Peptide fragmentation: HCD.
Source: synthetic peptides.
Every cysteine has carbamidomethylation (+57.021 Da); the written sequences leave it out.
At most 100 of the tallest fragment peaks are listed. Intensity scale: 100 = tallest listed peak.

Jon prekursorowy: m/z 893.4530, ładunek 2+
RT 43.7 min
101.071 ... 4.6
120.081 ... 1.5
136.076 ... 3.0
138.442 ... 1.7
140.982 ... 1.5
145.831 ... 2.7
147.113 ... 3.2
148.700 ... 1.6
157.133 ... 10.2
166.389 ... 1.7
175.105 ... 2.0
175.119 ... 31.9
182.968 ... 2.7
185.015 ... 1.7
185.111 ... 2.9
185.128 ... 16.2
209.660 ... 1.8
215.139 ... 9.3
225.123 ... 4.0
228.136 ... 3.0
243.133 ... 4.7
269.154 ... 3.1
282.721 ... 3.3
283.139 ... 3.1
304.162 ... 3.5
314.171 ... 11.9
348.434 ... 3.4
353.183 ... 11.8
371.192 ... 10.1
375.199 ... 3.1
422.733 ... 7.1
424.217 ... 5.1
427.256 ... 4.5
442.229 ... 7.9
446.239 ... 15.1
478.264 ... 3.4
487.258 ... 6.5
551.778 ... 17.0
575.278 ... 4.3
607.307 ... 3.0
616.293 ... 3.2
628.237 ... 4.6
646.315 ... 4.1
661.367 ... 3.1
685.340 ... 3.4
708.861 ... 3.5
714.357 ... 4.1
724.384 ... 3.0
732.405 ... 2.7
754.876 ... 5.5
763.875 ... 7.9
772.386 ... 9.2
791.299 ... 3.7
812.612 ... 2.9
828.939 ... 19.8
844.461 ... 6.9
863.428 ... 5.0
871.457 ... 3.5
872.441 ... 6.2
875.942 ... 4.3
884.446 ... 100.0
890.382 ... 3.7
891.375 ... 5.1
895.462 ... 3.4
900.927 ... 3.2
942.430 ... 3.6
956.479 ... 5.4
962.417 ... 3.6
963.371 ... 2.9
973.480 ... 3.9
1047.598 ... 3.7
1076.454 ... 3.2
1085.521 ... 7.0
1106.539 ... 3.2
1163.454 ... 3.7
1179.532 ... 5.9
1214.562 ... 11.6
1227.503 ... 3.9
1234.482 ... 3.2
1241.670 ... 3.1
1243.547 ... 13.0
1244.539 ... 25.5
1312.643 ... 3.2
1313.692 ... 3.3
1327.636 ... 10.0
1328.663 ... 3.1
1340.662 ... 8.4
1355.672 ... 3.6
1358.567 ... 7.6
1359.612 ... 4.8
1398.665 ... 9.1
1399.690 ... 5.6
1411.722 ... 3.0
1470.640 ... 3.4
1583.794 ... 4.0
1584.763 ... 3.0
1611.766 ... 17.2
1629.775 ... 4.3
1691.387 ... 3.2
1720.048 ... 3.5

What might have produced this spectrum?
- ELQALEEELREAAER - 0.99

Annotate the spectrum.
Imm-Q 101.07, internal AL-CO 157.13, y1 175.12, internal AL 185.13, a2 215.14, b2-H2O 225.12, b2 243.13, y2 304.16, internal ALE 314.17, b3-H2O 353.18, b3 371.19, y3 375.20, y7(2+) 422.73, b4-H2O 424.22, b4 442.23, y4 446.24, y8(2+) 487.26, y9(2+) 551.78, y5 575.28, y10(2+) 616.29, y6-NH3 714.36, y13-NH3(2+) 763.88, y13(2+) 772.39, y14(2+) 828.94, y7 844.46, precursor-H2O(2+) 884.45, b8 942.43, y8-NH3 956.48, y9-NH3 1085.52, y10-NH3 1214.56, y11-NH3 1327.64, b11 1340.66, y12-NH3 1398.67, b12 1411.72, a14 1583.79, b14 1611.77

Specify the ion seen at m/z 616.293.
m/z 616.293 is y10(2+): the last 10 residues (EEELREAAER), charge 2+.

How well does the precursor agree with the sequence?
Expected m/z 893.4525; deviation +0.6 ppm.